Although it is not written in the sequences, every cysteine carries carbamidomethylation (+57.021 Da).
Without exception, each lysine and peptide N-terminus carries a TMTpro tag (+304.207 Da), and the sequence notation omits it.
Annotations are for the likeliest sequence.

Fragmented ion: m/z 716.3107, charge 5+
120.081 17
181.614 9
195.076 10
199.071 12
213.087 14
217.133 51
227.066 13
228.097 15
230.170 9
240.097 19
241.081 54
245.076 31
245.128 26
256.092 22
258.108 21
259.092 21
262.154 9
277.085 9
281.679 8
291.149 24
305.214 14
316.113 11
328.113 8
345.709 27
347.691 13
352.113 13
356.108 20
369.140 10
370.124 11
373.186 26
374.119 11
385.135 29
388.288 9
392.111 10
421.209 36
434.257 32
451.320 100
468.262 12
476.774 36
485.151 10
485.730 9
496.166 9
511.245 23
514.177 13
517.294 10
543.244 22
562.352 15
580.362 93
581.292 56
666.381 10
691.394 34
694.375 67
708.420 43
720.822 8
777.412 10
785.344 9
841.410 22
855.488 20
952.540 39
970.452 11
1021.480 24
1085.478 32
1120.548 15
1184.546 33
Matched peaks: 120.081 [F immonium], 217.133 [internal PF-CO], 227.066 [internal ED-H2O], 240.097 [internal EQ-H2O], 241.081 [internal EE-H2O], 245.076 [internal ED], 245.128 [internal PF], 258.108 [internal EQ], 259.092 [internal EE], 277.085 [internal M(ox)E], 281.679 [y2-H2O 2+], 305.214 [intact tag], 316.113 [internal DEA], 345.709 [y3-H2O 2+], 356.108 [internal EED-H2O], 373.186 [internal PFQ], 374.119 [internal EED], 392.111 [internal M(ox)ED], 434.257 [b1], 451.320 [y1], 468.262 [y5-NH3 2+], 476.774 [y5 2+], 517.294 [b2-CH4SO], 562.352 [y2-H2O], 580.362 [y2], 581.292 [b2], 666.381 [a3], 691.394 [y3-NH3], 694.375 [b3], 708.420 [y3], 777.412 [b4-CH4SO], 841.410 [b4], 855.488 [y4], 952.540 [y5], 970.452 [b5], 1021.480 [b6-CH4SO], 1085.478 [b6], 1120.548 [b7-CH4SO], 1184.546 [b7]
Interpretation: EM(ox)LM(ox)EDVGS(ph)EEEQEEEDEAPFQEK
Confidence in the match: 0.99
Theoretical neutral mass: 3576.5182 Da
Bonds covered: 12 of 23
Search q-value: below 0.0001
Protein: Nuclear ubiquitous casein and cyclin-dependent kinase substrate 1 (NUCKS1, Q9H1E3)
Position in protein: 105-128
Precursor neutral mass: 3576.517 Da

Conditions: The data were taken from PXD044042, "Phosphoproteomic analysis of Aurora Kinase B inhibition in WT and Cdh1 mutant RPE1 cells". Source species: Homo sapiens. Recorded for this sample: strain: RPE1; material: cells; tmt mix: wild type and Cdh1 mutant, barasertib and untreated. The digestion used trypsin. Instrument used: Orbitrap Eclipse. Fragmentation used: HCD.